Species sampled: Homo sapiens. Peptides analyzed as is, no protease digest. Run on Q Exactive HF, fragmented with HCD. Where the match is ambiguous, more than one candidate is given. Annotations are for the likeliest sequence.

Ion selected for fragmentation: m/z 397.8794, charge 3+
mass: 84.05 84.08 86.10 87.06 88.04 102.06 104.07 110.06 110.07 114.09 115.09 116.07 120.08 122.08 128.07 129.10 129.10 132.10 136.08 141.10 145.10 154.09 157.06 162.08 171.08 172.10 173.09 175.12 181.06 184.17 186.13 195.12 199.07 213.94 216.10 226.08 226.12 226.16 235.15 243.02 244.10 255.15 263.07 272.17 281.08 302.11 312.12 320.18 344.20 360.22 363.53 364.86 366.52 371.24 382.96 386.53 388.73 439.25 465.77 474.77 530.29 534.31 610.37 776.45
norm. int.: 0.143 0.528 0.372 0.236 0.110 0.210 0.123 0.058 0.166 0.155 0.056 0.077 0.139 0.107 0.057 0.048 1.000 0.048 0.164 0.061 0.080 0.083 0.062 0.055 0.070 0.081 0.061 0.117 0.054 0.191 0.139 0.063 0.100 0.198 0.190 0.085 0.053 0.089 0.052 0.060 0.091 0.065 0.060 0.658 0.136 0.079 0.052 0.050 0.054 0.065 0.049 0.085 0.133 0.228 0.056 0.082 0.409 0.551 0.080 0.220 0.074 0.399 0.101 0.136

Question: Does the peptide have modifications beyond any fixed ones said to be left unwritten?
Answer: No, none.

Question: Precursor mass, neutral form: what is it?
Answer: 1190.616 Da, the result of (m/z minus 1.00728) times 3.

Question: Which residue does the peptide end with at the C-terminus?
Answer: R, that is, arginine.

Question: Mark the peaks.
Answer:
  175.12 y1 +R
  272.17 y2 +P
  371.24 y3 +V
  186.13 y3^2+
  534.31 y4 +Y
  360.22 y6^2+ +GK
  776.45 y7 +G
  388.73 y7^2+
  439.25 y8^2+ +T
  474.77 y9^2+ +A
  244.10 b2 +NE
  255.15 y2-NH3
  465.77 y9-H2O^2+
  530.29 y10-H2O^2+
  226.08 b2-H2O
  87.06 a1
  216.10 a2
  145.10 internal-AT-CO
  173.09 internal-AT
  344.20 internal-TGGK
  84.05 immonium E-H2O
  84.08 immonium K-NH3
  102.06 immonium E
  136.08 immonium Y

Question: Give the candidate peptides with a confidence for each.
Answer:
1. NEATGGKYVPR | 0.99

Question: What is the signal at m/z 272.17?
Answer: The peak at m/z 272.17 is the ion y2, which here means the last 2 residues (PR), charge 1+.

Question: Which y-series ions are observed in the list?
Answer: y1, y2, y3, y4, y6, y7, y8 and y9.

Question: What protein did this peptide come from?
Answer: Tubulin beta-4B chain (TUBB4B, P68371), residues 52 to 62; the same sequence is also encoded elsewhere (other genes: 1).

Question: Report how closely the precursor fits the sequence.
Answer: Since the calculated m/z is 397.8754, the error works out to +10.0 ppm.